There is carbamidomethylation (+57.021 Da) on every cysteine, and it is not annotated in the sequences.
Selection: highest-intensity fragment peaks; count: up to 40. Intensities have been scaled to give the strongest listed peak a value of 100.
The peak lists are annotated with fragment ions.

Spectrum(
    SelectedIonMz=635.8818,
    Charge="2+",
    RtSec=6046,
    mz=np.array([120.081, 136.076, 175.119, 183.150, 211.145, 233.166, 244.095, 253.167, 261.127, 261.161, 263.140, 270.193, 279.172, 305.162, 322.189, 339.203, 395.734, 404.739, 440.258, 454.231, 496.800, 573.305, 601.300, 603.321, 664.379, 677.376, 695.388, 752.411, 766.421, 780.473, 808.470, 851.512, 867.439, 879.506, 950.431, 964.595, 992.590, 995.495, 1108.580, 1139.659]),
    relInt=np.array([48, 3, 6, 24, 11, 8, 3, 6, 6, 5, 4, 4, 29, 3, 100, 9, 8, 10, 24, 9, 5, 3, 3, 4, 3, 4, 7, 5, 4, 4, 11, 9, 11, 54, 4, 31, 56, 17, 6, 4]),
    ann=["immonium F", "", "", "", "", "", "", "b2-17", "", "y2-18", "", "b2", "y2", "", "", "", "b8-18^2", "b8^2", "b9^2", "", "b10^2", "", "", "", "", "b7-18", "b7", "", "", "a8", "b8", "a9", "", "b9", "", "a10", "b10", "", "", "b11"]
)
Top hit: LRPGSPSLALFL
Assignment confidence: confident, 99%
Runners-up: none
PTMs: none
Theoretical neutral mass: 1269.7445 Da
Matched intensity: 57%
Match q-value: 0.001
Protein's organism: Homo sapiens
Measured neutral mass: 1269.749 Da
Specificity: one end was not made by the enzyme
Order taken from the database: L1-R2, P3-S7

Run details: Sampled organism(s): Homo sapiens. The sample was digested using trypsin. Which instrument and fragmentation? Orbitrap Fusion Lumos and HCD.